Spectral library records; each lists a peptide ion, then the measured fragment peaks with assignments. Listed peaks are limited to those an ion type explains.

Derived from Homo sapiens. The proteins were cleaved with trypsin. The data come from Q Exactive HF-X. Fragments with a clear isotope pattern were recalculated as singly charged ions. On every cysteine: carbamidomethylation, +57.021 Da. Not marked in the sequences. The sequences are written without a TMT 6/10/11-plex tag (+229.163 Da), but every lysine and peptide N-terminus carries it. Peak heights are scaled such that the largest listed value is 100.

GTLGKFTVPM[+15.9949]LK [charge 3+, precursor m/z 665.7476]
104.053	4.8 (M immonium)
120.081	22.0 (F immonium)
230.171	100.0 (whole tag)
287.193	4.8 (b1)
376.277	31.4 (y1)
388.240	5.3 (b2)
473.329	12.2 (a3)
489.361	11.8 (y2)
501.324	3.6 (b3)
572.398	6.7 (y3-64)
669.451	53.4 (y4-64)
733.450	7.3 (y4)
768.520	3.8 (y5-64)
915.605	9.8 (b5)
1034.679	13.2 (a6)
1062.673	14.6 (b6)
1135.727	16.3 (a7)
1145.711	6.0 (b7-18)
1163.722	48.5 (b7)
1234.796	37.1 (a8)
1262.790	31.0 (b8)
1442.881	5.7 (b10-64)
Posterior probability: 99%

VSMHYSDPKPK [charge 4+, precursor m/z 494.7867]
104.053	2.6 (M immonium)
110.072	78.9 (H immonium)
136.076	51.9 (Y immonium)
230.171	47.5 (whole tag)
301.244	2.4 (a1)
329.240	7.1 (b1)
376.277	8.3 (y1)
416.272	31.7 (b2)
455.319	4.7 (y2-18)
473.330	39.7 (y2)
519.319	16.3 (a3)
521.839	2.1 (y5(2+))
529.302	1.9 (b3-18)
547.313	53.0 (b3)
656.374	3.2 (a4)
684.372	22.0 (b4)
927.642	100.0 (y4)
1129.700	6.6 (y6)
Posterior probability: 99%

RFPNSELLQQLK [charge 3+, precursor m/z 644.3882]
101.071	5.4 (Q immonium)
102.055	7.5 (E immonium)
120.081	10.6 (F immonium)
230.171	100.0 (whole tag)
376.277	83.4 (y1)
489.361	15.8 (y2)
617.419	6.4 (y3)
745.480	5.6 (y4)
932.518	14.3 (a6)
960.512	30.9 (b6)
1045.602	7.0 (a7)
1073.597	16.9 (b7)
1314.741	5.0 (b9)
Posterior probability: 99%

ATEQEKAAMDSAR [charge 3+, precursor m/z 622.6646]
101.071	6.4 (Q immonium)
102.055	8.2 (E immonium)
112.087	9.3 (R-17 immonium)
158.093	13.7 (y1-17)
175.120	63.0 (y1)
230.171	83.9 (whole tag)
273.213	12.9 (a1)
301.208	14.5 (b1)
333.189	49.9 (y3)
531.299	7.1 (b3)
721.332	5.9 (y7)
1078.592	7.4 (y8)
1145.661	15.5 (b6)
1216.698	13.7 (b7)
1287.735	12.2 (b8)
1533.803	32.7 (b10)
1565.784	5.0 (y12)
1620.832	5.0 (b11)
1865.985	100.0 (prec)
Posterior probability: 99%

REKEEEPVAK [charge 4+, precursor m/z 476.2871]
102.055	18.8 (E immonium)
112.087	4.5 (R-17 immonium)
230.171	88.2 (whole tag)
376.277	50.9 (y1)
428.277	5.6 (b3-17(2+))
428.780	5.9 (b3-17(2+) 13C)
447.314	100.0 (y2)
472.037	6.1 (prec-17(4+))
492.799	6.4 (b4-17(2+))
493.300	7.0 (b4-17(2+) 13C)
546.383	17.0 (y3)
643.436	16.9 (y4)
1001.617	29.0 (b4)
1102.667	5.9 (a5)
1113.634	13.8 (b5-17)
1130.661	56.7 (b5)
1231.708	87.4 (a6)
1242.677	22.2 (b6-17)
1259.704	72.0 (b6)
Posterior probability: 99%